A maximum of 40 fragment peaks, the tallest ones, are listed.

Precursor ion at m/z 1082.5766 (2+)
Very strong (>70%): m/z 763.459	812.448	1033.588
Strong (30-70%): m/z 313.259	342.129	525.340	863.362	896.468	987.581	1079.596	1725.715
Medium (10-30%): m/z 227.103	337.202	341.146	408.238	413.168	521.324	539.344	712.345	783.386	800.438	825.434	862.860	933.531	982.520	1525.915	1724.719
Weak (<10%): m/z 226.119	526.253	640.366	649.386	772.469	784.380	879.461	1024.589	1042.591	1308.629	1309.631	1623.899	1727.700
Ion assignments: internal PQ 226.119 | y3 337.202 | internal PQD 341.146 | y4 408.238 | y5 521.324 | y6 649.386 | y15-H3PO4²⁺ 763.459 | b7 800.438 | y15²⁺ 812.448 | y18-H3PO4²⁺ 933.531 | y18²⁺ 982.520 | y10 987.581 | precursor-H3PO4²⁺ 1033.588 | b10-H3PO4 1079.596 | y15-H3PO4 1525.915 | y15 1623.899
Ranking:
- LSPQDPR(+6.02)PLS(+79.97)PGALQLAGEK(+4.03): 90%
Modifications: a heavy SILAC label on R7, phosphorylation on S10 and a SILAC label on K20
Molecular formula: C85[13C]6H149[2H]4N26O32P
Theoretical neutral mass: 2163.1334 Da
Error: +2.4 ppm
Share of listed intensity explained: 50%
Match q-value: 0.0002
Protein's organism: Homo sapiens
Residues the ladder does not order: L1-S2, P3-D5, P6-R7, P8-S10, P11-L14, G18-K20

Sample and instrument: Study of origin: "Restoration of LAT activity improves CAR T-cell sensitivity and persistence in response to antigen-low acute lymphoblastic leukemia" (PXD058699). Sampled organism(s): Homo sapiens. Sample details: strain: Jurkat (CD22BBz CAR clone) co-incubated with NALM6; material: cells; time: 15 min co-incubation; extract: phosphopeptides (TiO2 and Fe-NTA enrichment); fraction: high pH fraction 11. Protease used: trypsin. Precursors were fragmented using HCD; instrument: Q Exactive HF-X.